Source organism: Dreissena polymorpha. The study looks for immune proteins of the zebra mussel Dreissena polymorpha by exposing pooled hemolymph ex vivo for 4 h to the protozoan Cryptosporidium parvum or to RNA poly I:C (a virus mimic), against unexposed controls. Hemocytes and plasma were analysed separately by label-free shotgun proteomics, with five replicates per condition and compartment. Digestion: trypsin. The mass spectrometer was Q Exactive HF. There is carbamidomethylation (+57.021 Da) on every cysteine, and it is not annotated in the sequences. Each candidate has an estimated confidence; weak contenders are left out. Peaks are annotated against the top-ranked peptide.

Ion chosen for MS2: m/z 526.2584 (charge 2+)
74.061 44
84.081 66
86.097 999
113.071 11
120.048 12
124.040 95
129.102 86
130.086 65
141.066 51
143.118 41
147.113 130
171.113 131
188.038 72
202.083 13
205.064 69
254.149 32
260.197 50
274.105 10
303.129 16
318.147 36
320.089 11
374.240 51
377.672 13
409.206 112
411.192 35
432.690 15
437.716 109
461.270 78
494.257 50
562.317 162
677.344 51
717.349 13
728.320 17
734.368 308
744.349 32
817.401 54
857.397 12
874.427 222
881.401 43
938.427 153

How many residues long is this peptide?
Residues: 10.

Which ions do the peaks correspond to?
147.113 -> y1 +K, 260.197 -> y2 +L, 374.240 -> y3 +N, 461.270 -> y4 +S, 562.317 -> y5 +T, 677.344 -> y6 +D, 734.368 -> y7 +G, 881.401 -> y8 +M[+15.9949], 938.427 -> y9 +G, 171.113 -> b2 +IG, 318.147 -> b3 +M[+15.9949], 129.102 -> y1-H2O, 130.086 -> y1-NH3, 717.349 -> y7-NH3, 817.401 -> y8-CH4SO, 432.690 -> y8-NH3++, 874.427 -> y9-CH4SO, 254.149 -> b3-CH4SO, 728.320 -> b8-CH4SO, 143.118 -> a2, 494.257 -> prec-CH4SO++, 202.083 -> int SN, 205.064 -> int GM[+15.9949], 274.105 -> int GDT, 303.129 -> int TSN, 320.089 -> int M[+15.9949]GD, 74.061 -> imm. T, 84.081 -> imm. K-NH3, 86.097 -> imm. L/I

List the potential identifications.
{"IGM[+15.9949]GDTSNLK": "99%"}

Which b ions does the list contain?
b2 and b3.

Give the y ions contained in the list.
y1, y2, y3, y4, y5, y6, y7, y8 and y9.

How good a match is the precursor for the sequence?
Compared with the calculated m/z (526.2581), the error amounts to +0.7 ppm.